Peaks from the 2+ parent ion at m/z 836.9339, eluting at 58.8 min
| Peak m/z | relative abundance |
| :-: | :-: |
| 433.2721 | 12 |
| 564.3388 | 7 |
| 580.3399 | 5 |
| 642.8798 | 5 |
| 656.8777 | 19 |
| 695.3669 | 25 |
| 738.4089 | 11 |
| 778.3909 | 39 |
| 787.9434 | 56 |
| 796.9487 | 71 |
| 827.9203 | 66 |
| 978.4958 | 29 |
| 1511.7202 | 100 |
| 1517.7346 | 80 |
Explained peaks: 978.50: y5 | 433.27: b1 | 580.34: b2 | 695.37: b3 | 564.34: b4(2+) | 656.88: b6(2+) | 778.39: b7(2+) | 787.94: parent-H3PO4(2+) | 827.92: parent-H2O(2+)
First choice: (tmtpro)-QFDK(tmtpro)NAY(ph)V
Estimated confidence: 0.99
Modified residues: a TMTpro tag on the N-terminus, a TMTpro tag on K4 and phosphorylation on Y7; Chemical formula: C61[13C]14H116N13[15N]4O23P; Monoisotopic mass: 1671.8519 Da; Bonds covered: 6 of 7; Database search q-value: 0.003; Protein match: Claudin-10 (CLDN10, P78369); Protein's organism: Homo sapiens

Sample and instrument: Organism(s): Homo sapiens. Sample details: strain: NCI-H358; material: cells; mixed: parental and AMG510-resistant cells, untreated or AMG510-treated, 3 replicates each. The proteins underwent trypsin digestion. The spectra were recorded on Q Exactive.